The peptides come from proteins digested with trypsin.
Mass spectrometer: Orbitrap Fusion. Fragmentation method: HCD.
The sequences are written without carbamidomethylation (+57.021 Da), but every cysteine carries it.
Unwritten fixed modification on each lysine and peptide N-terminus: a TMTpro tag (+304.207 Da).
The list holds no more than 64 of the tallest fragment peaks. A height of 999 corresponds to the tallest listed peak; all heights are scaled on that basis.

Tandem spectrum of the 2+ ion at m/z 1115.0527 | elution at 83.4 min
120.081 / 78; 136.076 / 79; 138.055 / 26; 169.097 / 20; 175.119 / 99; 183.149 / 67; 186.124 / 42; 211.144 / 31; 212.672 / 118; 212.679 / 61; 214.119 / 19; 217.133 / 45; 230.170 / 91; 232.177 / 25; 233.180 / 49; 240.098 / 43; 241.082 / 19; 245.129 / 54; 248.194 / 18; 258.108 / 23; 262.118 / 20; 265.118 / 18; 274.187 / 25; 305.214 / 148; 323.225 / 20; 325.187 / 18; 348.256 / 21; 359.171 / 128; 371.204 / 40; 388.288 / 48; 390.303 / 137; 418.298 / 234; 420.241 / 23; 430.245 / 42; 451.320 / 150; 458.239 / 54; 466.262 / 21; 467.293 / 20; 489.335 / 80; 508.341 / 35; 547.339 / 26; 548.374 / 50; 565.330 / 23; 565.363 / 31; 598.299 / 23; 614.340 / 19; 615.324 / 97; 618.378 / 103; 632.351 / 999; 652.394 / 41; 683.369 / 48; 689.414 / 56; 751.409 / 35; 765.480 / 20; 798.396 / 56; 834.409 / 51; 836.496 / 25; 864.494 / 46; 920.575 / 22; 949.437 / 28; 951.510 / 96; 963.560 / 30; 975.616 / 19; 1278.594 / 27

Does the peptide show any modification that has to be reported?
None.

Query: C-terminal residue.
Arginine, written R.

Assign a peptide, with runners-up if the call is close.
{"LAEAFDITDDSDPFNVR": "high, 99%"}

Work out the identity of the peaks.
632.351 -> y5+; 418.298 -> b1+; 305.214 -> tag ion; 390.303 -> a1+; 359.171 -> int PFN; 618.378 -> b3+; 175.119 -> y1+; 615.324 -> y5-NH3+; 951.510 -> b6+; 489.335 -> b2+; 120.081 -> immonium F; 689.414 -> b4+; 458.239 -> int PFNV; 245.129 -> int PF; 834.409 -> y7+; 217.133 -> int PF-CO; 186.124 -> int NV-CO; 371.204 -> y3-NH3+; 949.437 -> y8+; 1278.594 -> y11+; 274.187 -> y2+; 262.118 -> int FN; 214.119 -> int NV

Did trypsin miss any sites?
No missed sites.

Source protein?
Nuclear transcription factor, X-box binding 1 (Nfx1, A0ABK0M1C8), residues 954 to 970.